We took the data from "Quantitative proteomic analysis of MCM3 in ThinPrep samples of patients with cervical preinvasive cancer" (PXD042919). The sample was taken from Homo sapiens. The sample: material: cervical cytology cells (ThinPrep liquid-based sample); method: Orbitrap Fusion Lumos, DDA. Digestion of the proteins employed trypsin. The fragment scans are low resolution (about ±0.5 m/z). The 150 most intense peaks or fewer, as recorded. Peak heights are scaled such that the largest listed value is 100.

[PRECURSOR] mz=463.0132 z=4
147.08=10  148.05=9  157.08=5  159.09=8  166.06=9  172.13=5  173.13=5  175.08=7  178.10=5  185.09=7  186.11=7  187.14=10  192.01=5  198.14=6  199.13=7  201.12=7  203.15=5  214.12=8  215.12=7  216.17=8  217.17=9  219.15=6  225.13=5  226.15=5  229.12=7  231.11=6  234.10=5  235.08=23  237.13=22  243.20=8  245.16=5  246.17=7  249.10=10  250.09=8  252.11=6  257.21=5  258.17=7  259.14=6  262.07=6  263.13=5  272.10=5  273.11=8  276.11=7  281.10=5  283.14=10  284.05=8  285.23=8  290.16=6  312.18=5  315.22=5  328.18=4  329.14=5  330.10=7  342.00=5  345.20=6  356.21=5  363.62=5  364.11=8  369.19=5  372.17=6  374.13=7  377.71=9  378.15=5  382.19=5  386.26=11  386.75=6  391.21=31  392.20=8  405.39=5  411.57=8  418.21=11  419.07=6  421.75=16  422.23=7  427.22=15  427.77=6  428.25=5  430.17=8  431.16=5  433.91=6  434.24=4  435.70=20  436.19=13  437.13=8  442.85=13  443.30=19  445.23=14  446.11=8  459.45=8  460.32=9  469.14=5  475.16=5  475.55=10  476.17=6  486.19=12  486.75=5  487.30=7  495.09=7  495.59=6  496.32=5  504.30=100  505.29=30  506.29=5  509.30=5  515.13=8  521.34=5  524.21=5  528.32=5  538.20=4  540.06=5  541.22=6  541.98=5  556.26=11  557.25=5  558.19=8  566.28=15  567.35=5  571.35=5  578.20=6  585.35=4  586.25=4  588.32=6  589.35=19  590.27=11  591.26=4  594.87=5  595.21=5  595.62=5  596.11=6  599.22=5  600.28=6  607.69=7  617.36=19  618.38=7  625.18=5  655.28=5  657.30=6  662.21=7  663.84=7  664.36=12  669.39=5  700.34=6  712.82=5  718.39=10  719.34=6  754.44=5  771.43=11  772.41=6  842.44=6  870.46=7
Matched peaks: {"290.16": "y2", "391.21": "y3", "504.30": "y4", "617.36": "y5", "718.39": "y6", "285.23": "b2", "443.30": "b4", "657.30": "b6", "771.43": "b7", "386.26": "b7++", "870.46": "b8", "435.70": "b8++", "566.28": "b10++", "664.36": "b12-H2O++", "392.20": "y3 isotope", "505.29": "y4 isotope", "618.38": "y5 isotope", "719.34": "y6 isotope", "772.41": "b7 isotope"}
Proposed peptides:
1. RKGTDVNVFNTILTTR[+14.0157] (0.75)
Observed mass: 1848.024 Da